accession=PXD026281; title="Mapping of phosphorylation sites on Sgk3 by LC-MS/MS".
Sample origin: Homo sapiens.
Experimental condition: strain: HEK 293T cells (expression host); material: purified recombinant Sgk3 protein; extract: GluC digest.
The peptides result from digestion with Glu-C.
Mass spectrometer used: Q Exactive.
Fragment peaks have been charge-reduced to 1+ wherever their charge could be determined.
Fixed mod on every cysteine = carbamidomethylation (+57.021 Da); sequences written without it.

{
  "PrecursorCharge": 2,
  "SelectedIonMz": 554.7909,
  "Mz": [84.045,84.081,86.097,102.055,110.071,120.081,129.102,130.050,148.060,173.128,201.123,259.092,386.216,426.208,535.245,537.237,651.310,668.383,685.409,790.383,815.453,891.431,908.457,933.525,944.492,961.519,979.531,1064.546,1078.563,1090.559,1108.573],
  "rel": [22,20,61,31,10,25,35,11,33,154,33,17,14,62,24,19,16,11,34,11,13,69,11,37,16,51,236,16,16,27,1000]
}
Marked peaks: y1 +E at 148.060, y5 at 651.310, y7 +TR at 908.457, b2 +SI at 201.123, b6 at 685.409, b8 +FE at 961.519, y1-H2O at 130.050, y2-H2O at 259.092, y6-NH3 at 790.383, y7-NH3 at 891.431, b6-NH3 at 668.383, b7-NH3 at 815.453, b8-NH3 at 944.492, a2 at 173.128, a8 at 933.525, p at 1108.573, immonium E-H2O at 84.045, immonium L/I at 86.097, immonium E at 102.055, immonium F at 120.081
Rank 1: SITRARFEE
Assignment confidence: high, 99%
Elemental formula: C47H77N15O16
Calculated monoisotopic mass: 1107.5673 Da
Bond coverage: 4 of 8
Residues the ladder does not order: S1-I2, T3-R4, A5-R6, F7-E8